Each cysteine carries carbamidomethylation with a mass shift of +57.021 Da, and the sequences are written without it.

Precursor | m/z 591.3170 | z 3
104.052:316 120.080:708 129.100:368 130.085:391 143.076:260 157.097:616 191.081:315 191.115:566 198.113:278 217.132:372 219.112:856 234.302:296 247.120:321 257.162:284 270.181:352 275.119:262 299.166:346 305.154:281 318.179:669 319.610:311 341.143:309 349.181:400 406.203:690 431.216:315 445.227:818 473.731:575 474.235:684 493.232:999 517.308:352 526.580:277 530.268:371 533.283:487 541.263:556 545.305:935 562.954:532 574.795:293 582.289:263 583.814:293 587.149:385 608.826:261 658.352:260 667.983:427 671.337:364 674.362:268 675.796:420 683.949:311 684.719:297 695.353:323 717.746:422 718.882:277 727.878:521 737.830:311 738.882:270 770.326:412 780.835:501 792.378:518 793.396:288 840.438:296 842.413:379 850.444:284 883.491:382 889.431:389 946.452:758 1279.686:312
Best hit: AFVLNPAIGPEGLSGSSR
Posterior probability: 99%
Modified residues: none
Formula: C78H126N22O25
Precursor mass error: +1.5 ppm
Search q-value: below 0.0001
Source protein: Glucokinase regulatory protein (GCKR, Q14397)
Position in protein: 242-259
Species: Homo sapiens
Residues whose order the peaks leave open: A1-F2, P6-A7, E11-L13, S16-R18
Annotation: y3 (349.181), y4 (406.203), y5 (493.232), y5^2 (247.120), y8 (792.378), y9 (889.431), y10 (946.452), y10^2 (473.731), y11^2 (530.268), y14^2 (671.337), y15^2 (727.878), b2 (219.112), b3 (318.179), b5 (545.305), b9 (883.491), b13 (1279.686), a2 (191.115), a5 (517.308), GPEG internal (341.143), F immonium (120.080), y10^2 13C (474.235)

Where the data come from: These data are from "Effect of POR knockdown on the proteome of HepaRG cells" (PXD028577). The sample analysed here came from Homo sapiens. Sample conditions: strain: HepaRG; material: differentiated HepaRG cells; genotype: vector control. Proteolytic enzyme: trypsin. What were the spectra measured on? 6550 iFunnel Q-TOF LC/MS.